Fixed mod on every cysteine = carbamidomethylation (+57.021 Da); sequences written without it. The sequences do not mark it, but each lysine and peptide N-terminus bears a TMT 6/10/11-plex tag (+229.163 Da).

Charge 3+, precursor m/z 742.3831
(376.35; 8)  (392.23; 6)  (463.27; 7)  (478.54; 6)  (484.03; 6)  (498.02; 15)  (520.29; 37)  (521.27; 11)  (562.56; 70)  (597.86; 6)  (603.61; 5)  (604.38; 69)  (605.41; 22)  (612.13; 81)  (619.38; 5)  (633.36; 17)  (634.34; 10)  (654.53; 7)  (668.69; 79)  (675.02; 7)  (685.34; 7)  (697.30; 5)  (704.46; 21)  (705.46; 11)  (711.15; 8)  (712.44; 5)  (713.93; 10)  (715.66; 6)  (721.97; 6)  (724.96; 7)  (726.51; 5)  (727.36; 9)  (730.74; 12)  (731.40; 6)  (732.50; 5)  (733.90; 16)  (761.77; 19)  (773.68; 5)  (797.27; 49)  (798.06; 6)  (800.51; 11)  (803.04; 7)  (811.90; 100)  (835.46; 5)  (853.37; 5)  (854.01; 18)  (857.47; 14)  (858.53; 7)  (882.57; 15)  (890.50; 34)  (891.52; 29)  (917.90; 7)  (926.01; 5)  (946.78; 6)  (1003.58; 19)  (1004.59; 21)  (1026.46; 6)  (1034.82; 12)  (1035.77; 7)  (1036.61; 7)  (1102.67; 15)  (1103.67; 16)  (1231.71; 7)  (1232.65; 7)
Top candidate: SATDPVGHEVIWALGAGCR - 0.99
PTMs: only the fixed ones
Mass error: +0.6 ppm
Bonds covered: 12 of 18
Protein: F-box only protein 41 (FBXO41, Q8TF61)
Position in protein: 693-711
Protein's organism: Homo sapiens
Measured neutral mass: 2224.127 Da
Fragment annotation: 392.23 y3; 463.27 y4; 498.02 b8^2; 520.29 y5; 521.27 y5 isotope; 562.56 b9^2; 604.38 b4; 605.41 b4 isotope; 612.13 b10^2; 633.36 y6; 668.69 b11^2; 704.46 y7; 705.46 y7 isotope; 761.77 b12^2; 797.27 b13^2; 800.51 b6; 811.90 y15^2; 857.47 b7; 858.53 b7 isotope; 890.50 y8; 1003.58 y9; 1102.67 y10; 1231.71 y11

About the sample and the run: Material from Homo sapiens was analysed. Sample details: run type: fraction series; strain: Jurkat; material: cells; health: T-cell acute lymphoblastic leukemia cell line; time: 4 hours; tmt channels: vehicle (DMSO) x3, ALV1 1 µM, ALV2 1 µM; fraction: 15. The proteins were cleaved with trypsin. MS/MS on Orbitrap Fusion Lumos, fragmentation by CID. Fragment m/z values are accurate only to about 0.5.